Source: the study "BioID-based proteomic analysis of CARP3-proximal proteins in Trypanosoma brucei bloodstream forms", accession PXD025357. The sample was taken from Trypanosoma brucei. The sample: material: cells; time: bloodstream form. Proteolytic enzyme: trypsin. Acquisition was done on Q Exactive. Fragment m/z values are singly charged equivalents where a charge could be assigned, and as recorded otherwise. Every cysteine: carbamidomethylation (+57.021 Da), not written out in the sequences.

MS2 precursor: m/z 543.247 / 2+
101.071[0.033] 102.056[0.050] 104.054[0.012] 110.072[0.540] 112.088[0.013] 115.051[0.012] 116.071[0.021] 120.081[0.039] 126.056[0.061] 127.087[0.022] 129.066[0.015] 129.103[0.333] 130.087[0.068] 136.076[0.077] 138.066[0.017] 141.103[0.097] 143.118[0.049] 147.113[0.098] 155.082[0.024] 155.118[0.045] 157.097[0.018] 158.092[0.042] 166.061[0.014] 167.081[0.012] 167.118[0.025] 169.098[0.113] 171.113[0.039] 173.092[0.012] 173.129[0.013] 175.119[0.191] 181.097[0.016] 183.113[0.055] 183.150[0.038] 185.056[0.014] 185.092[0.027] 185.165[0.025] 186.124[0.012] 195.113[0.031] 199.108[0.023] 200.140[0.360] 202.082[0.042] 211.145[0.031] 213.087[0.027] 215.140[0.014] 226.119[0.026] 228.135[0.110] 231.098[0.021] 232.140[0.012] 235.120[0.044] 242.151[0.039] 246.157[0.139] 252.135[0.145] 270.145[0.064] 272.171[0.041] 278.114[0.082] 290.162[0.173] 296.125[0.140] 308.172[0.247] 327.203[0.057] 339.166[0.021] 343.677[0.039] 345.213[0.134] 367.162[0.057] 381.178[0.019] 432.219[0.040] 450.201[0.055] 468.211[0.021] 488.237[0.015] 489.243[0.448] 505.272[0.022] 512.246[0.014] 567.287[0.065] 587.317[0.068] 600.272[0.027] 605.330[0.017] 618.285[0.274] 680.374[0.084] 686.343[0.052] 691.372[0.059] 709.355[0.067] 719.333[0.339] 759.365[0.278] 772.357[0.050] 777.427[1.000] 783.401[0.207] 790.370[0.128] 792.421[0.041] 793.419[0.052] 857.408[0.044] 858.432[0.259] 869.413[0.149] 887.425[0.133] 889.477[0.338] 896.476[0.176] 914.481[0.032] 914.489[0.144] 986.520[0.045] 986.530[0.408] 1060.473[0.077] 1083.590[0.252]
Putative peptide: (-17.03)-QSPATEGGEAR
ID confidence: almost certain, 99%
Not ruled out: none
Explained intensity: 27%
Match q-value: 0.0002
Taxon: Trypanosoma brucei
Precursor neutral mass: 1084.479 Da
Stretches of unproven order: Q1-S2, G8-E9
What each peak is: 101.07 imm(Q), 102.06 imm(E), 112.09 imm(R-NH3), 158.09 y(1)-NH3, 175.12 y(1), 246.16 y(2), 252.14 internal PAT-H2O, 270.15 internal PAT, 278.11 b(3)-H2O, 296.13 b(3), 339.17 a(4), 367.16 b(4), 432.22 y(4), 450.20 b(5)-H2O, 468.21 b(5), 489.24 y(5), 600.27 y(6)-H2O, 618.29 y(6), 719.33 y(7), 772.36 y(8)-H2O, 790.37 y(8), 869.41 y(9)-H2O, 887.43 y(9)